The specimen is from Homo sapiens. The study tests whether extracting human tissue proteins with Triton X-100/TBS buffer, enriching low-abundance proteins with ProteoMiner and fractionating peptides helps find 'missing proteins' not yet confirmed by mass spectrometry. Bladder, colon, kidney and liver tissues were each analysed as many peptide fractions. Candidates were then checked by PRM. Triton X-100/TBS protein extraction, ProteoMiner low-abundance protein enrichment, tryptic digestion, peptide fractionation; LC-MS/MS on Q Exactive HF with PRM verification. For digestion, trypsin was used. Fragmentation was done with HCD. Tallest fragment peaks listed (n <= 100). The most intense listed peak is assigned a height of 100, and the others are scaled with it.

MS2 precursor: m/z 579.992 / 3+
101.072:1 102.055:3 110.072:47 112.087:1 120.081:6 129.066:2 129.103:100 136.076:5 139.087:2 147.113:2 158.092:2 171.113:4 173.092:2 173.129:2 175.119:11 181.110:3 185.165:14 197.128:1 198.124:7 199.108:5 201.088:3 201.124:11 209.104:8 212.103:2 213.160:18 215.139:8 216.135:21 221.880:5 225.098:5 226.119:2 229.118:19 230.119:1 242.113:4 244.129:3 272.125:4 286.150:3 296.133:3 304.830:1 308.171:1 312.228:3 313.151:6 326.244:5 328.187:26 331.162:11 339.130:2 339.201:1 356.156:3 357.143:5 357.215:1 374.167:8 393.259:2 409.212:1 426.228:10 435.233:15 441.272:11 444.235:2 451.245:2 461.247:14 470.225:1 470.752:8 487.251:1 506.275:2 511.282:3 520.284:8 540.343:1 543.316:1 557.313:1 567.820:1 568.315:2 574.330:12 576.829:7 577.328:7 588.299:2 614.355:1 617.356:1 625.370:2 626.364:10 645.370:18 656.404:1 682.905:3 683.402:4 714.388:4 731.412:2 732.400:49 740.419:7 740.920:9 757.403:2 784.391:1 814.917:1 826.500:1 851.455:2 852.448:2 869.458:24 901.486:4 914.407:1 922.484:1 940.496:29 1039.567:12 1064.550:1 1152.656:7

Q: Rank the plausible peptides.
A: (+43.01)-SKDIVLVAHSALGTQR
Estimated probability: 0.99

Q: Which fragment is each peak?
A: 175.119 -> y1 | 461.247 -> y4 | 574.330 -> y5 | 645.370 -> y6 | 732.400 -> y7 | 869.458 -> y8 | 435.233 -> y8++ | 940.496 -> y9 | 470.752 -> y9++ | 1039.567 -> y10 | 520.284 -> y10++ | 1152.656 -> y11 | 576.829 -> y11++ | 626.364 -> y12++ | 682.905 -> y13++ | 740.419 -> y14++ | 374.167 -> b3 | 487.251 -> b4 | 244.129 -> b4++ | 158.092 -> y1-NH3 | 286.150 -> y2-NH3 | 714.388 -> y7-H2O | 851.455 -> y8-H2O | 426.228 -> y8-H2O++ | 922.484 -> y9-H2O | 511.282 -> y10-H2O++ | 567.820 -> y11-H2O++ | 617.356 -> y12-H2O++ | 731.412 -> y14-H2O++ | 242.113 -> b2-NH3 | 356.156 -> b3-H2O | 357.143 -> b3-NH3 | 470.225 -> b4-NH3 | 568.315 -> b5-H2O | 171.113 -> VA internal | 181.110 -> AH-CO internal | 185.165 -> IV-CO internal | 201.124 -> DI-CO internal | 209.104 -> AH internal | 213.160 -> IV internal | 225.098 -> HS internal | 229.118 -> DI internal | 296.133 -> AHS internal | 308.171 -> VAH internal | 312.228 -> VLV internal | 326.244 -> IVL internal | 328.187 -> DIV internal | 357.215 -> KDI internal | 441.272 -> DIVL internal | 101.072 -> immonium Q | 110.072 -> immonium H | 112.087 -> immonium R-NH3 | 577.328 -> y11++ isotope | 683.402 -> y13++ isotope | 740.920 -> y14++ isotope

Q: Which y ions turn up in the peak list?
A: y1, y4, y5, y6, y7, y8, y9, y10, y11, y12, y13 and y14.